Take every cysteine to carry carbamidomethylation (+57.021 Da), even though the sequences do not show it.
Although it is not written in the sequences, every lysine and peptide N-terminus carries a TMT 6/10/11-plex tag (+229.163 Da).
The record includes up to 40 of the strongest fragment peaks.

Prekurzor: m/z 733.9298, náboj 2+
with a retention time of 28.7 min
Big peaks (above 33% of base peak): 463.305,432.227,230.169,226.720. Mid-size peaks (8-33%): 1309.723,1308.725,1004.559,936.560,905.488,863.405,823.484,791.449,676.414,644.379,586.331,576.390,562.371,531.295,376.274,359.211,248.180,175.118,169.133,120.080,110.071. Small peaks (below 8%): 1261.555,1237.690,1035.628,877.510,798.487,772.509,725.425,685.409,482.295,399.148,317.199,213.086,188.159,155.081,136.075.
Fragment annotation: y1 +K = 376.274; y2 +S = 463.305; y3 +V = 562.371; y4 +N = 676.414; y5 +F = 823.484; y6 +I = 936.560; y7 +V = 1035.628; b1 +S = 317.199; b2 +D = 432.227; b3 +V = 531.295; b4 +I = 644.379; b5 +F = 791.449; b6 +N = 905.488; b7 +V = 1004.559; precursor-NH3++ = 725.425; imm(F) = 120.080; cleaved tag = 230.169
Possible identities:
#1 SDVIFNVSK, probability 0.99
Mods: only the fixed ones; Formula: C61[13C]8H113N13[15N]2O19; Calculated mass: 1465.8546 Da; Matched intensity: 60%; Cleavages seen: 8 of 8; Neutral mass: 1465.845 Da; Residues whose order the peaks leave open: none

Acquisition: The sample was taken from Arabidopsis thaliana. Recorded for this sample: material: whole seedlings. For digestion, trypsin was used. Instrument: Q Exactive (fragmentation by HCD).